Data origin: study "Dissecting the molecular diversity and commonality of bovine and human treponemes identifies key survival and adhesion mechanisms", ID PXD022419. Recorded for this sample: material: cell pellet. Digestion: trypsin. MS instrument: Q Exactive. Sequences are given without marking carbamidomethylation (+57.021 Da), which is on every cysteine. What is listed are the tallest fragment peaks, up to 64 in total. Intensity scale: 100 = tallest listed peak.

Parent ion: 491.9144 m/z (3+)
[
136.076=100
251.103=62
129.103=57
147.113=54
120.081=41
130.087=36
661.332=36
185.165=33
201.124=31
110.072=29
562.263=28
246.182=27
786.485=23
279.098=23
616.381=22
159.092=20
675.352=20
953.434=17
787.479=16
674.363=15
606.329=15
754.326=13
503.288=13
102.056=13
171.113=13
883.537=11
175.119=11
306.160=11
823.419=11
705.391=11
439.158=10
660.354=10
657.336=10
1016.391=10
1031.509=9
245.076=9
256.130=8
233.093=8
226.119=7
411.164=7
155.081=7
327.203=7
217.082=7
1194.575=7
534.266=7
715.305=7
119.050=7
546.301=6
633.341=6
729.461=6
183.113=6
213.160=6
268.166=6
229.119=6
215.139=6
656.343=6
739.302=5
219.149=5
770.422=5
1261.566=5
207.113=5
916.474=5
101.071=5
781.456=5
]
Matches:
* VLDADHYGLEDVK | probable, 90%
Calculated monoisotopic mass: 1472.7147 Da
Error: +4.5 ppm
Share of listed intensity explained: 38%
Backbone bonds with an ion: 5 of 12
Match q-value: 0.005
Source protein: Lon protease (lon, A0AA87NS96)
Neutral mass: 1472.721 Da
Residues whose order the peaks leave open: V1-L2, D3-H6, G8-D11
Explained peaks:
[
136.076=100 = imm(Y)
251.103=62 = n/a
129.103=57 = y(1)-H2O
147.113=54 = y(1)
120.081=41 = n/a
130.087=36 = y(1)-NH3
661.332=36 = n/a
185.165=33 = a(2)
201.124=31 = n/a
110.072=29 = imm(H)
562.263=28 = n/a
246.182=27 = y(2)
786.485=23 = n/a
279.098=23 = n/a
616.381=22 = n/a
159.092=20 = n/a
675.352=20 = n/a
953.434=17 = n/a
787.479=16 = n/a
674.363=15 = n/a
606.329=15 = n/a
754.326=13 = n/a
503.288=13 = n/a
102.056=13 = imm(E)
171.113=13 = n/a
883.537=11 = n/a
175.119=11 = n/a
306.160=11 = n/a
823.419=11 = y(7)
705.391=11 = n/a
439.158=10 = internal DADH
660.354=10 = y(6)
657.336=10 = n/a
1016.391=10 = n/a
1031.509=9 = n/a
245.076=9 = n/a
256.130=8 = n/a
233.093=8 = n/a
226.119=7 = n/a
411.164=7 = n/a
155.081=7 = n/a
327.203=7 = n/a
217.082=7 = n/a
1194.575=7 = n/a
534.266=7 = n/a
715.305=7 = n/a
119.050=7 = n/a
546.301=6 = n/a
633.341=6 = n/a
729.461=6 = n/a
183.113=6 = n/a
213.160=6 = b(2)
268.166=6 = n/a
229.119=6 = n/a
215.139=6 = n/a
656.343=6 = n/a
739.302=5 = n/a
219.149=5 = n/a
770.422=5 = n/a
1261.566=5 = y(11)
207.113=5 = n/a
916.474=5 = n/a
101.071=5 = n/a
781.456=5 = n/a
]
Probably co-isolated: TPGLITNLR [z=2] - y(1) 175.119, b(3) 256.130, y(5) 616.381, y(6) 729.461, y(7) 786.485, y(8) 883.537